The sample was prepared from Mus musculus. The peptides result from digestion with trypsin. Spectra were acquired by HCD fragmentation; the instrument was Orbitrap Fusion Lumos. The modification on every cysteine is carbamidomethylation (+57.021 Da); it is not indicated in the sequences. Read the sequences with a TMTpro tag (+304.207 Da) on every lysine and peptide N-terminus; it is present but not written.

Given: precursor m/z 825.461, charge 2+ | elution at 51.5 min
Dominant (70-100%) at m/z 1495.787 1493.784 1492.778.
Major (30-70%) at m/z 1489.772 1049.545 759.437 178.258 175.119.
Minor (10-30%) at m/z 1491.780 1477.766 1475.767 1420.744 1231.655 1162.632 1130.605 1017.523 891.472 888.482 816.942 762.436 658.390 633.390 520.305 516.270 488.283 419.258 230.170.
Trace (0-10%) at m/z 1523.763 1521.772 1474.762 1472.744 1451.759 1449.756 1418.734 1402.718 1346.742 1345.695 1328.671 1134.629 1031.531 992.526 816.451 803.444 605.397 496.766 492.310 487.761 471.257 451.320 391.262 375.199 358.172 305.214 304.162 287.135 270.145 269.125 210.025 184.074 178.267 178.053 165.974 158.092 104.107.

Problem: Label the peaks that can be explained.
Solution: y1 at 175.119; b7 at 1049.545; y7 at 759.437; y8 at 888.482; y11 at 1231.655; b2 at 520.305; y9 at 1017.523; b4 at 762.436; b1 at 419.258; b3 at 633.390; b8 at 1162.632; b5 at 891.472; prec-NH3^2 at 816.942; y10 at 1130.605; y6 at 658.390; y4 at 488.283; b7-H2O at 1031.531; y3 at 375.199; y4-NH3 at 471.257; prec-H2O^2 at 816.451; y3-NH3 at 358.172; intact tag at 305.214; a8 at 1134.629; b6 at 992.526; y1-NH3 at 158.092; y2-NH3 at 287.135; y2 at 304.162; b10 at 1346.742; a3 at 605.397; a1 at 391.262; a2 at 492.310

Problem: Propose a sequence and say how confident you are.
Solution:
- NTIEETGILAER - 0.90